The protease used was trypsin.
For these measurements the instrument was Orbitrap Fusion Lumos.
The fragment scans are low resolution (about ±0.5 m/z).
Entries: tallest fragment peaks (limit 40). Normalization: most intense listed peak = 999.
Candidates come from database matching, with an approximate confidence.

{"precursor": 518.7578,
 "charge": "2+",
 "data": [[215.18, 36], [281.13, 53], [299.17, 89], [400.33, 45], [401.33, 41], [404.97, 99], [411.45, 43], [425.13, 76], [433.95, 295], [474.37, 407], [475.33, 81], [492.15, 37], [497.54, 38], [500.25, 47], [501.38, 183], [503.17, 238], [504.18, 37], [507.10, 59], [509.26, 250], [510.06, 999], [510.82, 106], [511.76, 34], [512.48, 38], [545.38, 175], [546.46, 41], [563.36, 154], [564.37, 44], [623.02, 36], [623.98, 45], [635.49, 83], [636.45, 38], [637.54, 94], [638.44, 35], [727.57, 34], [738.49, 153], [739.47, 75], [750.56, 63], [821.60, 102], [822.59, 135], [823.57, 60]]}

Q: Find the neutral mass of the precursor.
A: From (m/z − 1.00728) × 2 we get 1035.501 Da.

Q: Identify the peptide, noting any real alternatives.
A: GIQTYPDSR (98%)

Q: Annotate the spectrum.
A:
299.17 b3
400.33 b4
433.95 y7^2+
474.37 y4
475.33 y4 isotope
510.06 prec-H2O^2+
545.38 b5-H2O
563.36 b5
564.37 b5 isotope
637.54 y5
638.44 y5 isotope
738.49 y6
739.47 y6 isotope

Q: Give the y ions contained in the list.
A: y4, y5, y6 and y7.

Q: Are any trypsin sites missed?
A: No missed sites.

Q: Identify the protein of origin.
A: Calreticulin (SELMODRAFT_104516, D8RXN0), residues 73 to 81 (not unique: other genes encoding it, 1).

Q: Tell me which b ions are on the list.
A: b3, b4 and b5.